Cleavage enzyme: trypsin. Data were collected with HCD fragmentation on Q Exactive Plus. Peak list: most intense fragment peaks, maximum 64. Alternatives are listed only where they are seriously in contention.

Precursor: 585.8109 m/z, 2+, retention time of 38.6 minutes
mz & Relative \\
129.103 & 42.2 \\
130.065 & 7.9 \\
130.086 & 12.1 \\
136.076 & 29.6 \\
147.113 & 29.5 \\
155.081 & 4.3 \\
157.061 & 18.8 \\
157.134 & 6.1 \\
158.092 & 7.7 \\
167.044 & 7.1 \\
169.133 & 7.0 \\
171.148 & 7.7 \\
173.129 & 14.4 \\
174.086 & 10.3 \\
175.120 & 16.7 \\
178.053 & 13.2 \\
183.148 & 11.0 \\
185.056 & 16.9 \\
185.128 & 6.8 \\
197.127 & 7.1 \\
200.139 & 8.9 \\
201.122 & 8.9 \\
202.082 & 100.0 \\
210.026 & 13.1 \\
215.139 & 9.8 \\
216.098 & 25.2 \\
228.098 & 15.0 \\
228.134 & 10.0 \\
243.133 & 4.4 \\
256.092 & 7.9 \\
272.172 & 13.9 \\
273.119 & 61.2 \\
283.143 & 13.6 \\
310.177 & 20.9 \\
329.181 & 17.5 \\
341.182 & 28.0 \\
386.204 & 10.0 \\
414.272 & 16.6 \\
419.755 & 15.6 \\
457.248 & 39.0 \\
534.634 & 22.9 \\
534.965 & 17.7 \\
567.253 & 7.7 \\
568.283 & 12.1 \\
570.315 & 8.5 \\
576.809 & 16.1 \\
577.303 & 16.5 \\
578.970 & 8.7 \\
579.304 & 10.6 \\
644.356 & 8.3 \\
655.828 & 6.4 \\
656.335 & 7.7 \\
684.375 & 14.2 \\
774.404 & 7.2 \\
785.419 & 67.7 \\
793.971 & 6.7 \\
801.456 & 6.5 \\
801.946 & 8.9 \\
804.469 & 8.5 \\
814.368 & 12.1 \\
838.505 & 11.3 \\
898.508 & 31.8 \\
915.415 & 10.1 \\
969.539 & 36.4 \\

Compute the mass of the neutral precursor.
Multiplying (m/z − 1.00728) by 2 gives a neutral mass of 1169.607 Da.

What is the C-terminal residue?
Lysine, symbol K.

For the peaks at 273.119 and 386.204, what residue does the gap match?
A residue mass of 113.084, that of leucine or isoleucine (L/I), matches the observed gap of 113.085.

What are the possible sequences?
SNALTNIFYK - 99%

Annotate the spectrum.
[(202.08, "b2"), (785.42, "y6"), (273.12, "b3"), (129.10, "y1-H2O"), (457.25, "y3"), (969.54, "y8"), (898.51, "y7"), (136.08, "Y immonium"), (147.11, "y1"), (216.10, "int TN"), (310.18, "y2"), (329.18, "int LTN"), (185.06, "b2-NH3"), (577.30, "parent-NH3++"), (576.81, "parent-H2O++"), (684.38, "y5"), (130.09, "y1-NH3"), (174.09, "a2"), (228.13, "int NI"), (386.20, "b4"), (215.14, "int LT"), (200.14, "int NI-CO"), (256.09, "b3-NH3"), (197.13, "int LT-H2O"), (185.13, "int AL"), (157.13, "int AL-CO")]

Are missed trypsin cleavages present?
No missed sites.